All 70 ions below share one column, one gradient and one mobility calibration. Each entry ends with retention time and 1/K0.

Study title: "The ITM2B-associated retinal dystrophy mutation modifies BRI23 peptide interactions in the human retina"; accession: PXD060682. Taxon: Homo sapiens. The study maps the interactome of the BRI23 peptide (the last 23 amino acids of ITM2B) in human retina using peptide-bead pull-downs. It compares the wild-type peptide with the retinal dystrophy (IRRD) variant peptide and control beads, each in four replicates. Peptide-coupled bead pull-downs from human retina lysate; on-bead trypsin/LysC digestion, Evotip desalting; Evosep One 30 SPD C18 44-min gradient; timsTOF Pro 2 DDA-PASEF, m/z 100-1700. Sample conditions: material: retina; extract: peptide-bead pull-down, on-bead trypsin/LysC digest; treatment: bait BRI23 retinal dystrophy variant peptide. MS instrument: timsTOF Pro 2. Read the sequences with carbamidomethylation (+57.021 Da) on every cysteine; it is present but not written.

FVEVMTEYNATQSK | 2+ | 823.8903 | 24.2 min | 1.067
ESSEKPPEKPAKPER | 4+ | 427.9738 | 5.1 min | 0.757
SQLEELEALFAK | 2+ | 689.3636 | 42.2 min | 0.983
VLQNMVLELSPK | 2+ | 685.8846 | 34.5 min | 1.036
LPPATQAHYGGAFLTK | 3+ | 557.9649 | 22.4 min | 0.857
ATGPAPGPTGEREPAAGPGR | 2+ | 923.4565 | 9.7 min | 1.095
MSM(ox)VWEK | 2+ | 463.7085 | 22.5 min | 0.822
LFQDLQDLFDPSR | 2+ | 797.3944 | 42.1 min | 1.065
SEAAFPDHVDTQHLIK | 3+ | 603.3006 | 22.6 min | 0.895
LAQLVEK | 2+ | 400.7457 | 12.0 min | 0.753
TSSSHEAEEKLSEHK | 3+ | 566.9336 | 6.2 min | 0.836
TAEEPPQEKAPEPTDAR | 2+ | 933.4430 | 9.6 min | 1.120
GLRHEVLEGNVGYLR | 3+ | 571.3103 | 20.2 min | 0.865
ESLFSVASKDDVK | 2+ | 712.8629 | 22.3 min | 1.036
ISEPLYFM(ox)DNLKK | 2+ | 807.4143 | 33.9 min | 1.102
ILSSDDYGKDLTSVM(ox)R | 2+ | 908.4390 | 29.2 min | 1.153
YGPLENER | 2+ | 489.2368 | 12.0 min | 0.830
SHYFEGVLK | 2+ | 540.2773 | 19.4 min | 0.914
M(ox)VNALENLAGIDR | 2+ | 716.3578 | 34.4 min | 0.987
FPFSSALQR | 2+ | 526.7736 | 29.2 min | 0.867
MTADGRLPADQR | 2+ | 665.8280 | 9.7 min | 0.972
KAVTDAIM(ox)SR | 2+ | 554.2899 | 13.1 min | 0.899
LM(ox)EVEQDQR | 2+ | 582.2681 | 11.3 min | 0.896
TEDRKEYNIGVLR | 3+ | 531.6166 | 16.7 min | 0.829
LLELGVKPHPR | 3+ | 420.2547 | 16.1 min | 0.776
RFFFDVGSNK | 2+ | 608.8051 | 28.0 min | 0.927
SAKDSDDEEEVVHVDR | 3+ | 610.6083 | 10.8 min | 0.902
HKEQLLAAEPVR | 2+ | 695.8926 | 12.6 min | 0.998
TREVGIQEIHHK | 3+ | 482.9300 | 8.0 min | 0.810
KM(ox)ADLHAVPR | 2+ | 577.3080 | 10.7 min | 0.908
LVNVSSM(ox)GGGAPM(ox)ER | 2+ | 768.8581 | 11.9 min | 1.010
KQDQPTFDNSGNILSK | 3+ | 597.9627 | 19.0 min | 0.823
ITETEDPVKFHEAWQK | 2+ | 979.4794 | 20.5 min | 1.167
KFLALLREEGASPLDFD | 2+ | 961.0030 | 37.2 min | 1.175
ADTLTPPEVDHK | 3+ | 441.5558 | 13.8 min | 0.774
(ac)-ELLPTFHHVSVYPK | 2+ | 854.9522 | 37.0 min | 1.098
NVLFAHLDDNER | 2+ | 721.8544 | 24.5 min | 1.023
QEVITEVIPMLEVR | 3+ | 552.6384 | 41.9 min | 0.876
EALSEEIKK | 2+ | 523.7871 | 10.3 min | 0.856
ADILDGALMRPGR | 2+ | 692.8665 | 28.7 min | 1.001
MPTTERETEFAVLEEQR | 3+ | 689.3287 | 27.3 min | 0.964
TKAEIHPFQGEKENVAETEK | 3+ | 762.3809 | 11.5 min | 0.967
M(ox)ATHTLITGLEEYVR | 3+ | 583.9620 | 35.8 min | 0.871
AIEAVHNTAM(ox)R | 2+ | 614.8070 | 9.5 min | 0.952
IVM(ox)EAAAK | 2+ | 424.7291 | 5.7 min | 0.768
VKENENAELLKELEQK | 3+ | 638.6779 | 26.0 min | 0.930
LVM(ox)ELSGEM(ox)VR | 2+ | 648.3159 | 30.4 min | 0.957
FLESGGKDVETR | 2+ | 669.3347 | 10.3 min | 1.030
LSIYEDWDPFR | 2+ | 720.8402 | 40.7 min | 0.988
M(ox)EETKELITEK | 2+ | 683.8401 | 13.0 min | 0.999
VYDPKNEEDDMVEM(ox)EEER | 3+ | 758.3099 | 23.5 min | 0.906
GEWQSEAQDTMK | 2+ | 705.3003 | 15.6 min | 1.035
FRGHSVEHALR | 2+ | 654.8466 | 6.7 min | 0.952
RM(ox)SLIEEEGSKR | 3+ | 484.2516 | 11.4 min | 0.806
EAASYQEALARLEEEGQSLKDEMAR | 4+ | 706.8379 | 41.3 min | 0.995
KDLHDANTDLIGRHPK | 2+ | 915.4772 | 9.7 min | 1.126
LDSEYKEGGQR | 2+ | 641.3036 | 6.4 min | 0.935
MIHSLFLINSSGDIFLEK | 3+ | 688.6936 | 41.1 min | 0.919
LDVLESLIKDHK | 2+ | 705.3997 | 33.4 min | 1.057
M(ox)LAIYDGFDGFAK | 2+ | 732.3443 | 38.1 min | 0.989
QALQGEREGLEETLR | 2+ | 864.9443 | 18.8 min | 1.134
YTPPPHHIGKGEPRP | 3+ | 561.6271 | 8.1 min | 0.823
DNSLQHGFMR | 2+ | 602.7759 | 16.4 min | 0.923
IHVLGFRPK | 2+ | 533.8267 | 16.3 min | 0.909
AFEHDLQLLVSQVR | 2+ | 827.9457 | 37.9 min | 1.116
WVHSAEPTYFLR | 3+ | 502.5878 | 27.7 min | 0.850
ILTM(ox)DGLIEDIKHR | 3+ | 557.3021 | 36.5 min | 0.851
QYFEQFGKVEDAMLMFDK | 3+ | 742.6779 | 41.7 min | 0.993
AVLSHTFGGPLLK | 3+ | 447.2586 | 27.3 min | 0.763
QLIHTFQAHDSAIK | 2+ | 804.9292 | 15.7 min | 1.098